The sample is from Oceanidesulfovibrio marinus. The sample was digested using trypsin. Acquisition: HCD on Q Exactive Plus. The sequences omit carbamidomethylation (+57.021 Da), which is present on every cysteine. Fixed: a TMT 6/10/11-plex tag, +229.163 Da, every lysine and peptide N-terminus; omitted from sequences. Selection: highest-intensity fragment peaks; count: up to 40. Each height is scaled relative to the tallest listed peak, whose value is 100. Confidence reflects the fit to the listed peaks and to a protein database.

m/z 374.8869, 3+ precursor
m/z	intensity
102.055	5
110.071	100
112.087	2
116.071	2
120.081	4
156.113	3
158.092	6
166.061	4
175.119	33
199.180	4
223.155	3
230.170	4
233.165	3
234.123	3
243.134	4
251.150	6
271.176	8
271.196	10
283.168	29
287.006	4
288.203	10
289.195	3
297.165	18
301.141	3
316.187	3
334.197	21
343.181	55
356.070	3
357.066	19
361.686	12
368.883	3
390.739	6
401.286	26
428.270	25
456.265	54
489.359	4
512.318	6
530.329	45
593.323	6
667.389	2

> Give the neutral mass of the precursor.
That works out to 1121.639 Da: (m/z − 1.00728) × 3.

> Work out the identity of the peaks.
m/z 175.119: y1+ +R
m/z 288.203: y2+ +L
m/z 401.286: y3+ +L
m/z 530.329: y4+ +E
m/z 158.092: y1-NH3+
m/z 271.176: y2-NH3+
m/z 512.318: y4-H2O+
m/z 368.883: prec-H2O+++
m/z 102.055: imm(E)
m/z 112.087: imm(R-NH3)
m/z 120.081: imm(F)
m/z 230.170: intact tag

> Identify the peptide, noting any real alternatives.
SFEELLR
Confidence: 0.90
Alternatives: n/a

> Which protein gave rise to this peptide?
Uncharacterized protein (DQK91_03000, A0A6P1ZK07), residues 2 to 8.

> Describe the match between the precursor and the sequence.
The calculated value is m/z 374.8834, and the resulting error is +9.3 ppm.

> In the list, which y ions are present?
y1, y2, y3 and y4.

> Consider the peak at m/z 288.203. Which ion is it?
The peak at m/z 288.203 is the ion y2+, which here means the last 2 residues (LR), charge 1+.